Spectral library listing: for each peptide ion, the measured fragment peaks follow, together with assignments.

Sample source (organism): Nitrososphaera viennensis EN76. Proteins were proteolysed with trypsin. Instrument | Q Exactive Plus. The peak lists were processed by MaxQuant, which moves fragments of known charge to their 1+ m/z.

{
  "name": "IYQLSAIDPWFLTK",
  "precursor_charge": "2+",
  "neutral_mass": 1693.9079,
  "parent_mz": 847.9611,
  "mz_values": [129.102, 130.086, 136.076, 147.113, 159.076, 159.091, 169.096, 181.097, 183.149, 197.129, 211.144, 214.155, 224.141, 242.150, 248.160, 249.160, 254.150, 258.146, 272.160, 277.154, 284.121, 292.130, 311.170, 312.157, 329.183, 361.244, 365.182, 377.218, 383.194, 397.206, 399.165, 405.214, 431.207, 439.219, 474.233, 508.313, 510.258, 518.301, 544.291, 545.278, 546.234, 581.293, 610.325, 627.329, 645.340, 648.272, 659.319, 694.388, 751.397, 791.445, 817.388, 850.464, 906.473, 930.471, 1019.557, 1090.595, 1159.609, 1177.625, 1290.710, 1295.532, 1400.756, 1559.745, 1630.765, 2144.991],
  "intensity_values": [5, 2, 38, 11, 6, 2, 2, 5, 23, 5, 8, 14, 2, 10, 10, 43, 4, 2, 3, 30, 18, 38, 2, 2, 3, 12, 2, 2, 4, 2, 2, 64, 11, 2, 3, 17, 4, 2, 8, 2, 4, 3, 2, 2, 2, 2, 8, 5, 3, 100, 7, 2, 24, 5, 13, 20, 2, 54, 33, 2, 4, 3, 2, 18],
  "assignment": ["y1-18", "y1-17", "immonium Y", "y1", "int. SA", "immonium W", "", "", "", "", "", "int. QL-28", "", "int. QL", "y2", "a2", "int. LSA-18", "", "int. LSA", "b2", "", "int. YQ", "int. QLS-18", "", "int. QLS", "y3", "", "a3", "", "int. AIDP", "int. DPW", "b3", "int. PWF", "", "", "y4", "", "b4", "int. PWFL", "", "int. DPWF", "", "", "", "int. PWFLT", "", "", "y5", "", "y6", "", "", "y7", "", "y8", "y9", "y10-18", "y10", "y11", "", "y12-18", "", "", ""]
}
ID confidence: 0.99

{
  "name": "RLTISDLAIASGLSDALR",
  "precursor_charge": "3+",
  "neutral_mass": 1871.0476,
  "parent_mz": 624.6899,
  "mz_values": [137.445, 139.925, 147.113, 222.895, 349.316, 359.237, 366.365, 369.119, 474.263, 561.301, 569.937, 596.373, 654.412, 686.383, 731.409, 767.522, 799.466, 818.435, 870.502, 889.472, 956.580, 974.548, 983.587, 1412.968],
  "intensity_values": [4, 4, 5, 9, 4, 6, 4, 4, 5, 27, 5, 9, 5, 37, 25, 7, 27, 31, 100, 41, 4, 6, 8, 5],
  "assignment": ["", "", "", "", "", "y3", "", "", "y4", "y5", "", "", "", "b6", "y7", "", "b7", "y8", "b8", "y9", "", "", "b9", ""]
}
ID confidence: 0.99

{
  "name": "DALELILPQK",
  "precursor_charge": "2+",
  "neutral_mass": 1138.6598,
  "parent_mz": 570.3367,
  "mz_values": [84.045, 86.097, 97.423, 102.055, 110.071, 120.081, 129.103, 136.076, 138.055, 147.113, 157.133, 159.076, 187.071, 215.138, 226.119, 243.133, 255.134, 257.162, 258.144, 272.160, 275.171, 282.145, 300.155, 337.188, 340.259, 354.215, 356.218, 372.224, 411.186, 429.197, 467.297, 485.308, 542.280, 598.393, 711.477, 840.516, 953.603, 1067.589],
  "intensity_values": [1, 84, 1, 2, 1, 2, 2, 2, 3, 8, 1, 28, 39, 8, 19, 20, 5, 1, 4, 2, 3, 1, 20, 3, 2, 2, 10, 100, 4, 14, 2, 27, 7, 16, 23, 25, 2, 1],
  "assignment": ["immonium E-18", "immonium L/I", "", "immonium E", "", "", "y1-18", "", "", "y1", "", "a2", "b2", "int. LE-28", "int. PQ", "int. LE", "", "y2-18", "y2-17", "a3", "y2", "b3-18", "b3", "", "int. LIL", "y3-18", "int. LEL", "y3", "b4-18", "b4", "y4-18", "y4", "b5", "y5", "y6", "y7", "y8", ""]
}
ID confidence: 0.99